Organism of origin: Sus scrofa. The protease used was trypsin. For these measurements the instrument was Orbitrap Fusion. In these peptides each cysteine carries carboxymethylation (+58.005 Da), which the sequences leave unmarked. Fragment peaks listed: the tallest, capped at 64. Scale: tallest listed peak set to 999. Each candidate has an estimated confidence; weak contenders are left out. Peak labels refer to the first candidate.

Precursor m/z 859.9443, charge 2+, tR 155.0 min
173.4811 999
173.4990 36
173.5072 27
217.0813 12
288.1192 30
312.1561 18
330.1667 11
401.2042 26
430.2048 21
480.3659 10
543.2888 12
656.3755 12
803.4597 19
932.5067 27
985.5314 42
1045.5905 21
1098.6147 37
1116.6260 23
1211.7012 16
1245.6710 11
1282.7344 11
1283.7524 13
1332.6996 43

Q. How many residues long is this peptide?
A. 16 residues.

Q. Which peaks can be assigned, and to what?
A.
y(7) 803.4597
y(8) +E 932.5067
y(9) +L 1045.5905
y(10) +A 1116.6260
y(11) +E 1245.6710
y(12) +S 1332.6996
b(2) +TD 217.0813
b(3) +A 288.1192
y(10)-H2O 1098.6147

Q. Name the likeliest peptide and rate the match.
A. TDAVSEALESLESVLR - 99%

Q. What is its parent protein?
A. Utrophin (A0A4X1VQ13), residues 1266 to 1281; the same sequence is also encoded elsewhere (other genes: 26).